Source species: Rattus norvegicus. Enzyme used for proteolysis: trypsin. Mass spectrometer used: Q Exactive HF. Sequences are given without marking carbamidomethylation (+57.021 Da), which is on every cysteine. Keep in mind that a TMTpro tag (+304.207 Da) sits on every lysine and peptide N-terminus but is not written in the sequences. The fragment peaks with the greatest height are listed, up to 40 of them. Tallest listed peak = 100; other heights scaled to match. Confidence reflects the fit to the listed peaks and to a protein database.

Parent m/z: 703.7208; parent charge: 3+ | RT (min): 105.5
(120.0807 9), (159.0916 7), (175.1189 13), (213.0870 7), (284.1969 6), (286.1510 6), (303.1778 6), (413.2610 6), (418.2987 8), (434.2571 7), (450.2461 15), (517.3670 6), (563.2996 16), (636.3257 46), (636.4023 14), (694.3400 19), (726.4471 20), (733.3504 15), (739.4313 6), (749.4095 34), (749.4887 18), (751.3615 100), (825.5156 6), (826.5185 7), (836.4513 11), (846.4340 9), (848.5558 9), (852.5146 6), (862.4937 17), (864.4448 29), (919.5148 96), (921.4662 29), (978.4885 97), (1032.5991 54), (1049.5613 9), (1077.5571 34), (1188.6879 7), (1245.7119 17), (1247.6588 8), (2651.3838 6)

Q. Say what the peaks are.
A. 175.1189 [y1], 303.1778 [y2], 450.2461 [y3], 636.3257 [y4], 749.4095 [y5], 862.4937 [y6], 919.5148 [y7], 1032.5991 [y8], 1188.6879 [y10], 1245.7119 [y11], 434.2571 [b1], 563.2996 [b2], 694.3400 [b3], 751.3615 [b4], 864.4448 [b5], 921.4662 [b6], 978.4885 [b7], 1077.5571 [b8], 1247.6588 [b10], 286.1510 [y2-17], 733.3504 [b4-18], 846.4340 [b5-18], 836.4513 [a5], 1049.5613 [a8], 284.1969 [internal LGL], 120.0807 [immonium F], 159.0916 [immonium W]

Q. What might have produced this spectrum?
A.
* EEMGIGGVLGLLWFQR 0.99

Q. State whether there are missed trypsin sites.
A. No, none.